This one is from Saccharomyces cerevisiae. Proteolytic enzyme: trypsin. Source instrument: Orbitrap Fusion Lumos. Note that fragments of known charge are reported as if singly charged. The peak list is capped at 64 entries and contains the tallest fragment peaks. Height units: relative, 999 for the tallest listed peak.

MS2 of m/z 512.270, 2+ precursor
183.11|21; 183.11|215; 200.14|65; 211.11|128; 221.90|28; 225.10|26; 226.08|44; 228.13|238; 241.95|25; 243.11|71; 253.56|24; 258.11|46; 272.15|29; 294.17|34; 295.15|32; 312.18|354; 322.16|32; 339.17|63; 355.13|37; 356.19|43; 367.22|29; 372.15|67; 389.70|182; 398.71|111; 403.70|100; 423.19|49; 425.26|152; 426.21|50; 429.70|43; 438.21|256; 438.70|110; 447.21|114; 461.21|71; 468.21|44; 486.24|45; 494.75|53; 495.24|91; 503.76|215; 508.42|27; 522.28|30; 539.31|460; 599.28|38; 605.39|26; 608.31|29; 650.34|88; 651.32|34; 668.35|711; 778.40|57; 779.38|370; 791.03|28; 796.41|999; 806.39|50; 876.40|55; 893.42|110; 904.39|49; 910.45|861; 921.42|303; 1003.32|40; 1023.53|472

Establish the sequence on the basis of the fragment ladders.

Charge 2+ and m/z 512.270 put the neutral mass of the precursor at 1022.525 Da.

Start at 19.018 (water plus a proton) and follow the y series from the C-terminus:
y2 312.18: +293.16 = a gap that fits H + R (order open)
y3 425.26: +113.08 = L/I
y4 539.31: +114.05 = N
y5 668.35: +129.04 = E
y6 796.41: +128.06 = Q
y7 910.45: +114.04 = N
MH+ exceeds the last y ion by 113.08, corresponding to L/I

Here is the b series, read from the N-terminus and starting from a proton (1.007):
b2 228.13: +227.12 = a gap that fits A + R, or L/I + N, or Q + V (order open)
b3 356.19: +128.06 = Q
b5 599.28: +243.09 = a gap that fits D + Q, or E + N, or G + W (order open)
From the final b ion to the full peptide (MH+, water subtracted): 406.24 = unidentified residues

Partial sequence: LNQENL<293.16>. Read L as L or I.

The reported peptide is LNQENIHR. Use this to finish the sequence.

HR weighs 293.160, for the gap of 293.16.
Whole peptide: calculated 1022.526 Da, measured 1022.525.

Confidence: very strong
Annotation: 200.14 (a2), 211.11 (b2-NH3), 228.13 (b2), 243.11 (internal NQ), 258.11 (internal QE), 294.17 (y2-H2O), 295.15 (y2-NH3), 312.18 (y2), 339.17 (b3-NH3), 356.19 (b3), 372.15 (internal NQE), 389.70 (y6-H2O++), 398.71 (y6++), 425.26 (y3), 447.21 (y7-NH3++), 468.21 (b4-NH3), 503.76 (precursor-NH3++), 522.28 (y4-NH3), 539.31 (y4), 599.28 (b5), 650.34 (y5-H2O), 651.32 (y5-NH3), 668.35 (y5), 778.40 (y6-H2O), 779.38 (y6-NH3), 796.41 (y6), 893.42 (y7-NH3), 910.45 (y7), 1023.53 (precursor)